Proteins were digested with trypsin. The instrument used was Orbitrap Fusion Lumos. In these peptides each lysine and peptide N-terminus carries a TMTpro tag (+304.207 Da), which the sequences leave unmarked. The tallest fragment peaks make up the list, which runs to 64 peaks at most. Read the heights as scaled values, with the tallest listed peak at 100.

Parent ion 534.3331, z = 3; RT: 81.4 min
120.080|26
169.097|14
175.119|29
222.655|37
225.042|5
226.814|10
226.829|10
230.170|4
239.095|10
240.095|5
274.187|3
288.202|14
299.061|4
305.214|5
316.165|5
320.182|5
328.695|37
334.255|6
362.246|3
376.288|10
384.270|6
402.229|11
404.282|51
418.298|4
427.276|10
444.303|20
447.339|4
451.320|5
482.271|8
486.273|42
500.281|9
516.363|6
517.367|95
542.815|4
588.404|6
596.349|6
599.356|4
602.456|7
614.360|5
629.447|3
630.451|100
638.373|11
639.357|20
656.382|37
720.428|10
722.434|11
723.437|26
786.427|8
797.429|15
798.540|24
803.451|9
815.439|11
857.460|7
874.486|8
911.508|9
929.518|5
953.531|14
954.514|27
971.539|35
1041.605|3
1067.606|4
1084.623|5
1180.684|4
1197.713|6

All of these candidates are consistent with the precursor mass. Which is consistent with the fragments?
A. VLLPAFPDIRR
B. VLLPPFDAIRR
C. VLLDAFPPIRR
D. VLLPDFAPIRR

Candidate A. Match counts for b and y ions: 18 for A, 13 for B, 12 for C and 13 for D.

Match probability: 0.99
Peak labels:
120.080 → imm. F
169.097 → internal PA
175.119 → y1+
222.655 → y3++
305.214 → intact tag
316.165 → internal PAF
320.182 → y5-NH3++
328.695 → y5++
376.288 → a1+
402.229 → y6++
404.282 → b1+
427.276 → y3-NH3+
444.303 → y3+
482.271 → internal PDIR
486.273 → y8++
517.367 → b2+
542.815 → y9++
599.356 → y10++
602.456 → a3+
630.451 → b3+
638.373 → y5-H2O+
639.357 → y5-NH3+
656.382 → y5+
786.427 → y6-NH3+
798.540 → b5+
803.451 → y6+
857.460 → y7-NH3+
874.486 → y7+
953.531 → y8-H2O+
954.514 → y8-NH3+
971.539 → y8+
1067.606 → y9-NH3+
1084.623 → y9+
1180.684 → y10-NH3+
1197.713 → y10+